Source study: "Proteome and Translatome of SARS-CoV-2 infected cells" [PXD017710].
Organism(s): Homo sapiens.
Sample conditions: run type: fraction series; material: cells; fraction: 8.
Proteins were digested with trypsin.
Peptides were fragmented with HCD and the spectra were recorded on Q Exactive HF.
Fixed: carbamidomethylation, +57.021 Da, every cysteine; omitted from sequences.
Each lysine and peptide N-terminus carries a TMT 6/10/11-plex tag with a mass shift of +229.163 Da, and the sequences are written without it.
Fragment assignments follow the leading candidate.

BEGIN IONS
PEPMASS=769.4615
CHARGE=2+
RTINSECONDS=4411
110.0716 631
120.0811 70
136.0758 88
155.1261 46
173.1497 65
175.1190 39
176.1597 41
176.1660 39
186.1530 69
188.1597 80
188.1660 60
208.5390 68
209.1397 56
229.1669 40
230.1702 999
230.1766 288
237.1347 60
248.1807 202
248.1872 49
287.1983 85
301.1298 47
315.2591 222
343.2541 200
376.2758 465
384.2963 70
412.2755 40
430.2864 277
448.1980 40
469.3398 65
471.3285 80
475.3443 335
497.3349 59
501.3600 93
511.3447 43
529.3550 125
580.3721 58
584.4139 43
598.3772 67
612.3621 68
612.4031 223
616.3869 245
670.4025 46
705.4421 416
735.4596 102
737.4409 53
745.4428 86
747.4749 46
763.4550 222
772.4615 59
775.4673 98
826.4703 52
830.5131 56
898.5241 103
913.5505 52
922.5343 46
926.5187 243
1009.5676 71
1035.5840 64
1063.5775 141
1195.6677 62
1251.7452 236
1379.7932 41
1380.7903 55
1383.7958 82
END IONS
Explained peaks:
| m/z | ion |
|---|---|
| 376.2758 | y1 |
| 475.3443 | y2 |
| 612.4031 | y3 |
| 775.4673 | y4 |
| 922.5343 | y5 |
| 1009.5676 | y6 |
| 1195.6677 | y8 |
| 343.2541 | b1 |
| 430.2864 | b2 |
| 529.3550 | b3 |
| 616.3869 | b4 |
| 763.4550 | b5 |
| 926.5187 | b6 |
| 1063.5775 | b7 |
| 412.2755 | b2-H2O |
| 511.3447 | b3-H2O |
| 598.3772 | b4-H2O |
| 745.4428 | b5-H2O |
| 315.2591 | a1 |
| 501.3600 | a3 |
| 735.4596 | a5 |
| 898.5241 | a6 |
| 1035.5840 | a7 |
| 209.1397 | HV-CO internal |
| 237.1347 | HV internal |
| 301.1298 | YH internal |
| 448.1980 | FYH internal |
| 110.0716 | imm. H |
| 120.0811 | imm. F |
| 136.0758 | imm. Y |
| 230.1702 | tag ion |
First choice: ISVSFYHVK
Certainty: 99%
Modified residues: only the fixed ones; Molecular formula: C68[13C]8H118N14[15N]2O17; Monoisotopic mass: 1536.9070 Da; Precursor mass error: +0.9 ppm; Bond coverage: 8 of 8; Protein: Eukaryotic translation initiation factor 3 subunit B (EIF3B, P55884); Residues: 587-595; Species: Homo sapiens; Precursor neutral mass: 1536.908 Da; Residues whose order the peaks leave open: none